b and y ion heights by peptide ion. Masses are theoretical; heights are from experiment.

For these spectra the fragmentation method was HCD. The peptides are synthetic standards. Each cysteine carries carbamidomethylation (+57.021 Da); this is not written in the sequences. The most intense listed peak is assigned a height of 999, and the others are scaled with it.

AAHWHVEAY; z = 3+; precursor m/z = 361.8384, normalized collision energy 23
143.081;21 "b2"
182.081;303 "y1"
253.118;13 "y2"
280.140;53 "b3"
302.143;85 "b5^2"
351.677;161 "b6^2"
416.198;999 "b7^2"
451.717;951 "b8^2"
466.220;13 "b4"
603.279;184 "b5"
702.347;27 "b6"
831.390;52 "b7"

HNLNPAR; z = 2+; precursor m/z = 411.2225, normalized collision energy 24
175.119;129 "y1"
252.109;424 "b2"
288.648;14 "b5^2"
343.209;136 "y3"
365.193;59 "b3"
457.252;145 "y4"
479.236;90 "b4"
570.336;567 "y5"
647.326;50 "b6"
684.379;999 "y6"

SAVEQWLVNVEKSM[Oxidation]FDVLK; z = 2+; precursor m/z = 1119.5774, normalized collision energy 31
147.113;559 "y1"
159.076;341 "b2"
258.145;908 "b3"
260.197;977 "y2"
359.265;502 "y3"
387.187;781 "b4"
515.246;503 "b5"
621.361;260 "y5"
701.325;999 "b6"
809.401;245 "b14^2"
814.409;723 "b7"
855.428;355 "y7"
913.478;231 "b8"
1112.566;665 "y9"
1325.677;709 "y11"
1424.745;564 "y12"

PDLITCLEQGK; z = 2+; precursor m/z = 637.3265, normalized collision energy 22
147.113;133 "y1"
204.134;116 "y2"
213.087;294 "b2"
326.171;552 "b3"
332.193;157 "y3"
439.255;569 "b4"
461.235;117 "y4"
531.287;70 "y9^2"
540.303;165 "b5"
734.350;286 "y6"
835.398;999 "y7"
942.460;108 "b8"
948.482;317 "y8"
1061.566;138 "y9"
1070.519;92 "b9"
1176.593;80 "y10"